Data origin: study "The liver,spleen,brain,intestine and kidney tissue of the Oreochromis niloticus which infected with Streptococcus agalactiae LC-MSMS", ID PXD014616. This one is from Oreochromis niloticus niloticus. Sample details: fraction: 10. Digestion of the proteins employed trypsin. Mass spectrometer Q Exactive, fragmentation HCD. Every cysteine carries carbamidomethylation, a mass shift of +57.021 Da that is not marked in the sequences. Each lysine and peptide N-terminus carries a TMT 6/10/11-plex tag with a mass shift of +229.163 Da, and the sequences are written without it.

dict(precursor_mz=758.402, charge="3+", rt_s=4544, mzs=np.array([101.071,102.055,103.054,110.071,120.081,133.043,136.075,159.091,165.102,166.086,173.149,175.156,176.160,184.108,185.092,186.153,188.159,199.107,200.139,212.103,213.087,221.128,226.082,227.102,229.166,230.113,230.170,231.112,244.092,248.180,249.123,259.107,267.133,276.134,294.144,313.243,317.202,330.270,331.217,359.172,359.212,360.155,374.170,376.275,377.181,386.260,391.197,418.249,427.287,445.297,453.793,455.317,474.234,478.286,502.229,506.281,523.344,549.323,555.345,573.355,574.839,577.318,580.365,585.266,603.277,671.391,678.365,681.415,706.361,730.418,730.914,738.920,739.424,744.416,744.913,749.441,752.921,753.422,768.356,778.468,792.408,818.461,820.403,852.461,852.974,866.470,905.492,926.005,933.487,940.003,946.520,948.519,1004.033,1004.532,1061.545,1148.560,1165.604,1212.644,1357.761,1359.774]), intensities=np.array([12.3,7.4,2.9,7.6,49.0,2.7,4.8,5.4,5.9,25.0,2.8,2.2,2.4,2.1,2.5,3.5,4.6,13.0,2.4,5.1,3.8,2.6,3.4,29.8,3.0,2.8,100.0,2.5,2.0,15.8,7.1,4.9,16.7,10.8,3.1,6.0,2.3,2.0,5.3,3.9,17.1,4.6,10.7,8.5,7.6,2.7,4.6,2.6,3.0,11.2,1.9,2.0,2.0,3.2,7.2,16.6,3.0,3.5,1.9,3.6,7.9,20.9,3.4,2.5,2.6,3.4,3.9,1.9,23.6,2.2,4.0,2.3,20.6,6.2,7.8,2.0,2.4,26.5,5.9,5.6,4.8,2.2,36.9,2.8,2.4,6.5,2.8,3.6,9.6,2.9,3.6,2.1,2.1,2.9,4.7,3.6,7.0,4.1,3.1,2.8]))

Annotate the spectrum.
166.086 y1, 267.133 y2, 768.356 y6, 1212.644 y8, 359.212 b1, 506.281 b2, 577.318 b3, 706.361 b4, 820.403 b5, 933.487 b6, 1061.545 b7, 753.422 b9²⁺, 866.470 b11²⁺, 940.003 b12²⁺, 1004.033 b13²⁺, 249.123 y2-H2O, 377.181 y3-H2O, 744.416 b9-H2O²⁺, 744.913 b9-NH3²⁺, 331.217 a1, 478.286 a2, 549.323 a3, 678.365 a4, 792.408 a5, 905.492 a6, 199.107 internal PE-CO, 212.103 internal QT-H2O, 226.082 internal EN-H2O, 227.102 internal PE, 230.113 internal QT, 244.092 internal EN, 276.134 internal FQ, 374.170 internal PEF, 427.287 internal SK-H2O, 445.297 internal SK, 455.317 internal KP, 502.229 internal PEFQ, 555.345 internal QSK-H2O, 573.355 internal QSK, 603.277 internal PEFQT, 671.391 internal SKPE, 101.071 imm Q, 102.055 imm E, 120.081 imm F, 230.170 tag ion, 1004.532 b13²⁺ M+1

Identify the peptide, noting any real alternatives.
EFAENLQSKPEFQTF, probability 99%

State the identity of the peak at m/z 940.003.
You are looking at b12²⁺ at m/z 940.003, which corresponds to the first 12 residues (EFAENLQSKPEF), charge 2+.

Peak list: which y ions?
y1, y2, y6 and y8.

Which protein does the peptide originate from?
Apolipoprotein A-II (apoa2, I3KGV0), residues 83 to 97 (shared; other genes: 1).